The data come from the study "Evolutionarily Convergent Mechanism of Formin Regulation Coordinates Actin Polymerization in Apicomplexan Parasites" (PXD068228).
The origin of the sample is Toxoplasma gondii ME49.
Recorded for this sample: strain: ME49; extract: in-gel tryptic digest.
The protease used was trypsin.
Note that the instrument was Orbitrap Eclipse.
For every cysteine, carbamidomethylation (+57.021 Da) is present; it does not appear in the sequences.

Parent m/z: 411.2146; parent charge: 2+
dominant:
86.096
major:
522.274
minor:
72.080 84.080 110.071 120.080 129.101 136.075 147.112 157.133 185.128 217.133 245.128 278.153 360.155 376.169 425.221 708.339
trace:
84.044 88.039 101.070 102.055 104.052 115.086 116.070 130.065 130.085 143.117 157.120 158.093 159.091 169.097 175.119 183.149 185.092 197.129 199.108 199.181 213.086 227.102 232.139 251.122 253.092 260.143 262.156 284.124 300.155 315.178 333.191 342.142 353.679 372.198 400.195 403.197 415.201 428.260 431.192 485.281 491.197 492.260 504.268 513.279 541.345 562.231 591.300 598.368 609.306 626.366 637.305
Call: IADPFMK (prob. 99%)
Chemical formula: C38H60N8O10S
Mass error: -0.8 ppm
Explained intensity: 77%
Bonds covered: 6 of 6
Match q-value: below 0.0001
Protein: WD domain, G-beta repeat-containing protein (TGME49_311400, S8GCI0)
Observed mass: 820.415 Da
Order taken from the database: none
Peak annotations:
mz,ion
147.112,y1+
278.153,y2+
425.221,y3+
522.274,y4+
637.305,y5+
708.339,y6+
185.128,b2+
300.155,b3+
129.101,y1-H2O+
130.085,y1-NH3+
260.143,y2-H2O+
157.133,a2+
185.092,int. DP-CO
213.086,int. DP
217.133,int. PF-CO
245.128,int. PF
284.124,int. ADP
360.155,int. DPF
376.169,int. PFM
431.192,int. ADPF
491.197,int. DPFM
84.080,immonium K-NH3
86.096,immonium L/I
88.039,immonium D
104.052,immonium M
120.080,immonium F